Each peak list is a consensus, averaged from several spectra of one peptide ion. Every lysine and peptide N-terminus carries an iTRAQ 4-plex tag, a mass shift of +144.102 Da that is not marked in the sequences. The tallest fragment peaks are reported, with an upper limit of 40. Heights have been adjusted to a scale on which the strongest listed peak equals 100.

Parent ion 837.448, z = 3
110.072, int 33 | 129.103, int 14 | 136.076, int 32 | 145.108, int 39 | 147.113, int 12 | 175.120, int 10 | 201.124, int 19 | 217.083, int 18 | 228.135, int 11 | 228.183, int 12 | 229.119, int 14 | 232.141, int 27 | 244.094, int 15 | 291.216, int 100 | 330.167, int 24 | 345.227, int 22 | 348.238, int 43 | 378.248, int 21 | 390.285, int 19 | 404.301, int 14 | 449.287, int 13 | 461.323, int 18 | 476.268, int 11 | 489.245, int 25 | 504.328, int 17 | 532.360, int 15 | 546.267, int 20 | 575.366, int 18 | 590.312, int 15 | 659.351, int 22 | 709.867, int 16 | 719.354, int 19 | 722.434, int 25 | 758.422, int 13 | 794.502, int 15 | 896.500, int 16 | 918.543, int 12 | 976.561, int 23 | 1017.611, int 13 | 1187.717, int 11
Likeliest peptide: SLMNEPNKTDEQIFANVK, very high
Modified residues: only the fixed ones
Formula: C101[13C]9H180N27[15N]3O34S
Cleavages seen: 11 of 17
Explained peaks:
- 145.108: intact tag
- 232.141: b1
- 291.216: y1
- 345.227: b2
- 390.285: y2
- 476.268: b3
- 504.328: y3
- 575.366: y4
- 590.312: b4
- 709.867: b10 2+
- 719.354: b5
- 722.434: y5
- 896.500: y13 2+

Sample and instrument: The sample comes from Plasmodium falciparum. For these spectra the fragmentation method was HCD.